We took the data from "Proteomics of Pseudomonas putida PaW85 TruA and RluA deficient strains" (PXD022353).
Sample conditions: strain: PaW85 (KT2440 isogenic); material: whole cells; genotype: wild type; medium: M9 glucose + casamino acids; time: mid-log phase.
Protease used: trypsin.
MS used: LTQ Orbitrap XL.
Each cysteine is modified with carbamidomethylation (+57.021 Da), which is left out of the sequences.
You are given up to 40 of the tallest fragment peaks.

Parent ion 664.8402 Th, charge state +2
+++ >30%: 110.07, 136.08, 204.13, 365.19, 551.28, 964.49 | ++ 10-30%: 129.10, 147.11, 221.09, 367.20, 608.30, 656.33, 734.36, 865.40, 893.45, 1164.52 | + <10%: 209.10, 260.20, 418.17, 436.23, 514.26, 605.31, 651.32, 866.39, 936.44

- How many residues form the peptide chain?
  11 residues long.

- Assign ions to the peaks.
  110.07 imm H, 129.10 y1-H2O, 136.08 imm Y, 147.11 y1, 204.13 y2, 209.10 internal HA, 365.19 b3, 367.20 y3, 436.23 b4, 514.26 y4, 551.28 y9++, 608.30 y10++, 651.32 y5, 656.33 p-NH3++, 893.45 y7, 964.49 y8

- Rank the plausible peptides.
  #1 LNHALEHFYGK: confident, 99%
Probably co-isolated: YGGNAMESEELK (2+, m/z 664.29): 221.09 b2, 260.20 y2, 605.31 y5, 734.36 y6, 865.40 y7, 936.44 y8, 1164.52 y11